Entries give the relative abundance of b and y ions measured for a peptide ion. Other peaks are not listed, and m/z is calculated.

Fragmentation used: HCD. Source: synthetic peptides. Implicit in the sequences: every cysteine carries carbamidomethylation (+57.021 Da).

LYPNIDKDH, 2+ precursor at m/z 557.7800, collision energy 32
156.077	0.510 = y1
271.104	0.060 = y2
277.155	0.090 = b2
371.180	0.050 = y6++
399.199	0.100 = y3
419.706	1.000 = y7++
501.238	0.120 = y8++
514.226	0.160 = y4
627.310	0.180 = y5
741.353	0.240 = y6
838.405	0.650 = y7

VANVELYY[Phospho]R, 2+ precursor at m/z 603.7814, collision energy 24
171.113	0.220 = b2
175.119	0.050 = y1
285.156	0.520 = b3
384.224	0.280 = b4
418.149	0.130 = y2
461.707	0.030 = y6++
513.267	0.130 = b5
518.729	0.220 = y7++
554.247	0.120 = y8++
581.212	0.490 = y3
626.351	0.070 = b6
694.296	0.630 = y4
823.339	1.000 = y5
922.407	0.330 = y6
1036.450	0.360 = y7
1107.487	0.110 = y8

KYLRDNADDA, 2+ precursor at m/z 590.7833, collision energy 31
205.082	0.229 = y2
292.166	0.082 = b2
320.109	0.049 = y3
395.714	0.033 = b6++
405.250	0.033 = b3
431.233	0.115 = b7++
488.746	0.672 = b8++
505.189	0.033 = y5
546.259	1.000 = b9++
561.351	0.049 = b4
676.378	0.148 = b5
776.317	0.082 = y7
790.421	0.066 = b6
861.458	0.098 = b7
889.401	0.443 = y8
976.485	0.213 = b8
1052.464	0.590 = y9
1091.512	0.066 = b9

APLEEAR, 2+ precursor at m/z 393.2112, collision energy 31
169.097	0.100 = b2
175.119	0.110 = y1
246.156	0.260 = y2
357.693	0.360 = y6++
375.199	0.150 = y3
504.241	0.620 = y4
617.325	1.000 = y5
714.378	0.170 = y6

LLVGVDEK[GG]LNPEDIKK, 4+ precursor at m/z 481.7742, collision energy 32
147.113	0.130 = y1
227.175	0.550 = b2
252.163	0.020 = y4++
275.208	0.200 = y2
326.244	0.040 = b3
365.211	0.380 = y6++
383.265	0.050 = b4
388.292	0.170 = y3
422.232	0.060 = y7++
503.319	0.240 = y4
566.640	0.040 = y14+++
599.843	0.090 = y9++
632.361	0.120 = y5
664.364	0.070 = y10++
721.878	0.260 = y11++
729.414	1.000 = y6
771.412	0.160 = y12++
799.923	0.470 = y13++
825.441	0.040 = b14++
843.457	0.320 = y7
849.457	0.090 = y14++
956.541	0.220 = y8

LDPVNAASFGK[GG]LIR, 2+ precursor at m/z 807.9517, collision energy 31
175.119	0.150 = y1
229.118	0.080 = b2
288.203	0.070 = y2
326.171	0.150 = b3
401.287	0.080 = y3
425.239	0.090 = b4
503.296	0.020 = y8++
539.282	0.070 = b5
595.836	0.120 = y10++
610.320	0.140 = b6
643.425	0.040 = y4
645.370	0.040 = y11++
681.357	0.060 = b7
693.896	1.000 = y12++
700.446	0.280 = y5
751.410	0.080 = y13++
768.389	0.020 = b8
847.515	0.260 = y6
934.547	0.770 = y7
1005.584	0.790 = y8
1076.621	0.480 = y9
1190.664	0.930 = y10
1289.732	0.110 = y11
1386.785	0.090 = y12

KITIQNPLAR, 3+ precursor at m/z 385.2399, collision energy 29
175.119	0.190 = y1
228.650	0.370 = y4++
242.186	0.060 = b2
246.156	0.280 = y2
292.692	0.010 = b5++
343.234	0.120 = b3
359.240	0.310 = y3
456.293	1.000 = y4
570.336	0.200 = y5
584.377	0.090 = b5
698.420	0.080 = b6

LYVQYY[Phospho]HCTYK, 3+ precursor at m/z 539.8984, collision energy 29
147.113	0.080 = y1
277.155	0.230 = b2
310.176	0.060 = y2
411.224	0.030 = y3
476.175	0.030 = y6++
557.707	0.180 = y7++
571.254	0.080 = y4
621.736	0.220 = y8++
671.270	1.000 = y9++
708.313	0.100 = y5
752.802	0.450 = y10++
951.343	0.130 = y6
1114.406	0.400 = y7
1242.465	0.020 = y8

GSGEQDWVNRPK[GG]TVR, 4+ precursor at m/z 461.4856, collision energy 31
145.061	0.080 = b2
175.119	0.060 = y1
331.125	0.020 = b4
357.716	0.020 = y5++
375.235	0.010 = y3
435.767	0.050 = y6++
459.183	0.010 = b5
462.253	0.010 = y10+++
492.789	1.000 = y7++
542.323	0.920 = y8++
574.210	0.030 = b6
635.362	0.300 = y9++
692.876	0.200 = y10++
714.426	0.080 = y5
756.905	0.100 = y11++
760.290	0.030 = b7